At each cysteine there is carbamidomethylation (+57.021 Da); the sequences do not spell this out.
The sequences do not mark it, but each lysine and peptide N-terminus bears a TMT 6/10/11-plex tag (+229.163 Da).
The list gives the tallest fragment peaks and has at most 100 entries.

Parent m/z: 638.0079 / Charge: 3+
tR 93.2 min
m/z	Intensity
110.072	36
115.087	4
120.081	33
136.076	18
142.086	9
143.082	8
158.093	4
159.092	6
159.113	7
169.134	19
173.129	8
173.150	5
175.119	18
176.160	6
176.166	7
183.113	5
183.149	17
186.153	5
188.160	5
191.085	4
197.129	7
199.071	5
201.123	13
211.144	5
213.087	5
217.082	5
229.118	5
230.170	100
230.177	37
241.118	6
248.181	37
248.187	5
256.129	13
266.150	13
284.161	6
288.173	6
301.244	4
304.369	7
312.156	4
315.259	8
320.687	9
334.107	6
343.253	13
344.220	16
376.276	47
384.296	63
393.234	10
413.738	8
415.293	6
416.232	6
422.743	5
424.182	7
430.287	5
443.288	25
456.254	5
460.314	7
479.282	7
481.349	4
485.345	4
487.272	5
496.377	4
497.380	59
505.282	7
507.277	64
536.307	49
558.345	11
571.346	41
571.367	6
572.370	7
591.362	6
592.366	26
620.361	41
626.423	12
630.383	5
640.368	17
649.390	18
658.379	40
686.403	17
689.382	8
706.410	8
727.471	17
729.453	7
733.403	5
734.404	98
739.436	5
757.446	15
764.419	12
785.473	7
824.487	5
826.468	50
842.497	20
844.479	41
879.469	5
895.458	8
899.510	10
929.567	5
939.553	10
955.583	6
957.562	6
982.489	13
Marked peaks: {"y1": 376.276, "y2": 536.307, "y3": 649.390, "y4": 764.419, "y5": 895.458, "y6": 982.489, "b1": 393.234, "b2": 507.277, "b3": 620.361, "b4": 734.404, "a2": 479.282, "a3": 592.366, "a4": 706.410, "internal PVS-H2O": 266.150, "internal PVS": 284.161, "internal SMD": 334.107, "immonium Y": 136.076, "intact tag": 230.170}
Peptide candidates:
- YNINPVSMDICK (prob. 99%)
Monoisotopic mass: 1911.0000 Da; Explained intensity: 35%; Source protein: Alpha-aminoadipic semialdehyde synthase, mitochondrial (AASS, Q9UDR5); Residues: 524-535; Species: Homo sapiens

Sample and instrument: Origin (species): Homo sapiens. Recorded for this sample: run type: fraction series; material: cells; fraction: 5. The peptides come from proteins digested with trypsin. Fragmentation was carried out by HCD, with Q Exactive HF as the instrument.